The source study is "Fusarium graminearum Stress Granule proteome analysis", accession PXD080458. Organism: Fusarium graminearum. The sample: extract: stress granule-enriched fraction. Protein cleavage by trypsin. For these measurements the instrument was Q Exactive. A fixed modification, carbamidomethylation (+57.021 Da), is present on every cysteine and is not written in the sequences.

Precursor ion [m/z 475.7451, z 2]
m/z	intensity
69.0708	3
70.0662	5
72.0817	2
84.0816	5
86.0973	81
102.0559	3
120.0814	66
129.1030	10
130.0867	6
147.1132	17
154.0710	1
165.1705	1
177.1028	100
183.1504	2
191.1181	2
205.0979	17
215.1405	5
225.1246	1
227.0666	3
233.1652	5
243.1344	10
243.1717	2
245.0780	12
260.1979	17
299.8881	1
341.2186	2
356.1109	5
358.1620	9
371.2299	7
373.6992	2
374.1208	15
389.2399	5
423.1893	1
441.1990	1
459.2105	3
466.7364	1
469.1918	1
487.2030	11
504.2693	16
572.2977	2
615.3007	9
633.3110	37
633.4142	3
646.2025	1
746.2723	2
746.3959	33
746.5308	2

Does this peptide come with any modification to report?
Negative.

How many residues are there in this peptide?
A total of 8 residues.

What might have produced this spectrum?
- GFIEDELK [99%]

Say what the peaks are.
84.0816 [immonium K-NH3], 86.0973 [immonium L/I], 102.0559 [immonium E], 120.0814 [immonium F], 129.1030 [y1-H2O], 130.0867 [y1-NH3], 147.1132 [y1], 177.1028 [a2], 205.0979 [b2], 215.1405 [internal IE-CO], 225.1246 [internal IE-H2O], 227.0666 [internal ED-H2O], 243.1344 [internal IE], 243.1717 [y2-NH3], 245.0780 [internal ED], 260.1979 [y2], 356.1109 [internal EDE-H2O], 358.1620 [internal IED], 371.2299 [y3-H2O], 373.6992 [y6 2+], 374.1208 [internal EDE], 389.2399 [y3], 466.7364 [prec-H2O 2+], 487.2030 [internal IEDE], 504.2693 [y4], 615.3007 [y5-H2O], 633.3110 [y5], 746.3959 [y6]

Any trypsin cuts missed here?
None present.

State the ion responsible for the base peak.
The ion a2 gives the peak at m/z 177.1028; it corresponds to the first 2 residues (GF), charge 1+, minus CO.

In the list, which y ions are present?
y1, y2, y3, y4, y5 and y6.

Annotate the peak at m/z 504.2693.
At m/z 504.2693: y4, corresponding to the last 4 residues (DELK), charge 1+.